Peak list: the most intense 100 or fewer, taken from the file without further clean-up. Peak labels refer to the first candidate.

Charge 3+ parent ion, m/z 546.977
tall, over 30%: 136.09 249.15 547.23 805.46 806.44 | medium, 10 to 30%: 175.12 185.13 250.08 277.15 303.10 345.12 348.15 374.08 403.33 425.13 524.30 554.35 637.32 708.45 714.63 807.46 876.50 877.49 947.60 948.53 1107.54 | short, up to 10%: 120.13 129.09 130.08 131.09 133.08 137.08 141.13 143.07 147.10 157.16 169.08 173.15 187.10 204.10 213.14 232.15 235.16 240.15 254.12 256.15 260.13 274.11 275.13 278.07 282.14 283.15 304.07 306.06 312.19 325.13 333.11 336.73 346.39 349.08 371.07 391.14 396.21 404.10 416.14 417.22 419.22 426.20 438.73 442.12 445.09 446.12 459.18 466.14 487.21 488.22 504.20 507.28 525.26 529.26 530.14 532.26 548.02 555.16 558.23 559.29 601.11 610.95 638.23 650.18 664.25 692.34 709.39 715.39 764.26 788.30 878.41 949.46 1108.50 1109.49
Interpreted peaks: 175.12 is y_1 +R; 312.19 is y_2 +H; 425.13 is y_3 +L; 524.30 is y_4 +V; 637.32 is y_5 +I; 708.45 is y_6 +A; 805.46 is y_7 +P; 403.33 is y_7^2; 876.50 is y_8 +A; 438.73 is y_8^2; 947.60 is y_9 +A; 1107.54 is y_10 +C[Carbamidomethyl]; 554.35 is y_10^2; 610.95 is y_11^2 +I; 277.15 is b_2 +LY; 348.15 is b_3 +A; 419.22 is b_4 +A; 532.26 is b_5 +I; 692.34 is b_6 +C[Carbamidomethyl]; 558.23 is b_11^2; 507.28 is y_4-NH3; 249.15 is a_2; 136.09 is Imm-Y; 426.20 is y_3 iso1; 525.26 is y_4 iso1; 638.23 is y_5 iso1; 709.39 is y_6 iso1; 806.44 is y_7 iso1; 877.49 is y_8 iso1; 948.53 is y_9 iso1; 1108.50 is y_10 iso1
Likeliest peptide: LYAAIC[Carbamidomethyl]AAPAIVLHR
Conf.: almost certain
Modified residues: carbamidomethylation on C6 | Calculated monoisotopic mass: 1637.9076 Da | Backbone bonds with an ion: 13 of 14 | Measured neutral mass: 1637.909 Da

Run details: In terms of species, the sample is from Plasmodium berghei anka. Fragment tolerance: 0.5 m/z.